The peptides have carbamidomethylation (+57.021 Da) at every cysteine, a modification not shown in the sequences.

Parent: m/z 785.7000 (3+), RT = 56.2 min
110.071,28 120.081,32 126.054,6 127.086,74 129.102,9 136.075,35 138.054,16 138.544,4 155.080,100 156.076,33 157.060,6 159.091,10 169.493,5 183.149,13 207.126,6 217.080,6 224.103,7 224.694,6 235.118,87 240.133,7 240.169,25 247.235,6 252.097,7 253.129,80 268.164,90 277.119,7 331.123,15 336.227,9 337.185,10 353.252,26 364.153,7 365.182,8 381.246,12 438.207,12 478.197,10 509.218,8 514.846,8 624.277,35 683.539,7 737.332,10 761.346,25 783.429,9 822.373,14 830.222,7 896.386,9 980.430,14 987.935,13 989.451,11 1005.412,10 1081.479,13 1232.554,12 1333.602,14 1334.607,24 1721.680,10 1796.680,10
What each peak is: 156.076 y1 +H, 253.129 y2 +P, 438.207 y4 +GQ, 761.346 y6 +HW, 989.451 y8 +LD, 1232.554 y10 +GW, 1333.602 y11 +T, 822.373 y13^2+ +FY, 155.080 b2 +GP, 268.164 b3 +L, 381.246 b4 +I, 235.118 y2-H2O, 127.086 a2, 240.169 a3, 353.252 a4, 217.080 int. SE, 277.119 int. EF, 331.123 int. NSE, 110.071 immonium H, 120.081 immonium F, 136.075 immonium Y, 159.091 immonium W, 1334.607 y11 M+1
What it could be: {"GPLINSEFYTGWLDHWGQPH via the M+1 peak": "leaning", "GPLIN(+0.98)SEFYTGWLDHWGQPH": "doubtful"}
Either deamidation, or the instrument picked a heavier isotope.
Protein: Beta-galactosidase (GLB1, P16278)
Location: 262-281
Observed mass: 2354.078 Da (M+1 peak)

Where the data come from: The sample was obtained from Homo sapiens. These are HCD spectra.